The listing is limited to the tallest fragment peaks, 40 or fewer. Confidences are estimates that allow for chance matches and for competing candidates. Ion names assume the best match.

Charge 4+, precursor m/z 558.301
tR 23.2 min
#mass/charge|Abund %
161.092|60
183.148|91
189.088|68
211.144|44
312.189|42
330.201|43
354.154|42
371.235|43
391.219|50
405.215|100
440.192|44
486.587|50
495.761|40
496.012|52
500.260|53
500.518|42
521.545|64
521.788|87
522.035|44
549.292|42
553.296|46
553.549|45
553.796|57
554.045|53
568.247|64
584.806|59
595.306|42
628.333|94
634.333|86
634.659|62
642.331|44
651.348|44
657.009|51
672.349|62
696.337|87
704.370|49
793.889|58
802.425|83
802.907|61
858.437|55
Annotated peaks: 330.201 y3+ +PLT, 189.088 b2+ +TS, 440.192 b4+ +NH, 568.247 b5+ +Q, 696.337 b6+ +K, 405.215 b7++ +I, 584.806 b11++, 628.333 b12++ +S, 793.889 b15++ +SPF, 634.333 b18+++ +KVS, 704.370 b20+++ +PL, 312.189 y3-H2O+, 161.092 a2+, 553.796 p-H2O++++, 554.045 p-NH3++++, 183.148 int PL-CO, 211.144 int PL
Possible peptides:
#1 TSNHQKISSGKSSPFKVSPLT [very high]
Molecular formula: C97H160N28O32
Bond coverage: 10 of 20
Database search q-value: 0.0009

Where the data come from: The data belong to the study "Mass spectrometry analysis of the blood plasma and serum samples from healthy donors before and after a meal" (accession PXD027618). The sample comes from Homo sapiens. Experimental condition: material: blood serum; clinical group: healthy; extract: endogenous peptides (below 10 kDa ultrafiltrate, C18 desalted). These are peptides measured without any protease digest. The data come from Q Exactive HF.